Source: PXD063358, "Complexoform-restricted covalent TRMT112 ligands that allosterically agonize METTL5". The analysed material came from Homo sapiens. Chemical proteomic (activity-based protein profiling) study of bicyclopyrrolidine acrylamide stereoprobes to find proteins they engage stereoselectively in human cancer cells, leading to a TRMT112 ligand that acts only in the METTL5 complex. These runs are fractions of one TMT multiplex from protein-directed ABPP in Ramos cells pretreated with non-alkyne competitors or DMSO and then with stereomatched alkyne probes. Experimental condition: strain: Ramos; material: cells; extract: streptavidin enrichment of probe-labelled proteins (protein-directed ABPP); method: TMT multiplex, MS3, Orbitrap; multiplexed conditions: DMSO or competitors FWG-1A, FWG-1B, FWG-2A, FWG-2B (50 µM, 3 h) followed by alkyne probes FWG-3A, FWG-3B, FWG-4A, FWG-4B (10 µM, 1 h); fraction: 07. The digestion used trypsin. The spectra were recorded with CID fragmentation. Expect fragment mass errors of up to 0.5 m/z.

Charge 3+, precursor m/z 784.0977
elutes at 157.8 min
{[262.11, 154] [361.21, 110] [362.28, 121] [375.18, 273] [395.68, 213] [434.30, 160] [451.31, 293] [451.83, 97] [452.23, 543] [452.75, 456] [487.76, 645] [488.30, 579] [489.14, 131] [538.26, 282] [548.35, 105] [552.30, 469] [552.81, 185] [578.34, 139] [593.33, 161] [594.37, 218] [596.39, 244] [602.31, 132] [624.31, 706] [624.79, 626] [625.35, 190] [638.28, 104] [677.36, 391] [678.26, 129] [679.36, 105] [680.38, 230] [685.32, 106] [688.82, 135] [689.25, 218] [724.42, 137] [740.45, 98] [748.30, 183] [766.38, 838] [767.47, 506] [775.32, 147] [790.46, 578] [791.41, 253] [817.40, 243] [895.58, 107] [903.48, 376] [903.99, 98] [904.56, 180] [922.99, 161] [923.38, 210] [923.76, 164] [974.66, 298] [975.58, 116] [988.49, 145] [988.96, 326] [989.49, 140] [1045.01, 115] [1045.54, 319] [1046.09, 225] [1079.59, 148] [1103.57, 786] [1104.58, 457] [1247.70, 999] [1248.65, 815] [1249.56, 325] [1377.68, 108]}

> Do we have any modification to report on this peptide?
Yes. Modification entry: a TMTpro tag on the N-terminus.

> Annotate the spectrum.
262.11 [y(2) +SR], 375.18 [y(3) +L], 488.30 [y(4) +L], 817.40 [y(7) +ESL], 1079.59 [y(9) +DF], 1247.70 [y(11) +PA], 624.31 [y(11)++], 689.25 [y(12)++ +E], 724.42 [y(13)++ +A], 578.34 [b(3) +(+304.21)-TGD], 677.36 [b(4) +V], 790.46 [b(5) +L], 903.48 [b(6) +L], 974.66 [b(7) +A], 1103.57 [b(8) +E], 988.96 [b(16)++], 1045.54 [b(17)++ +L], 922.99 [b(15)-H2O++], 489.14 [y(4) isotope], 678.26 [b(4) isotope], 791.41 [b(5) isotope], 975.58 [b(7) isotope], 1104.58 [b(8) isotope], 1248.65 [y(11) isotope]

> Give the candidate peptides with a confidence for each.
(+304.21)-TGDVLLAEPADFESLLLSR (99%)

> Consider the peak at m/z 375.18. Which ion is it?
The signal at m/z 375.18 corresponds to y(3), namely the last 3 residues (LSR), charge 1+.

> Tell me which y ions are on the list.
y2, y3, y4, y7, y9, y11, y12 and y13.

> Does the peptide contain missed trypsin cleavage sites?
No, none.

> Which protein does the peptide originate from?
Probable ATP-dependent RNA helicase DDX20 (DDX20, Q9UHI6), residues 53 to 71.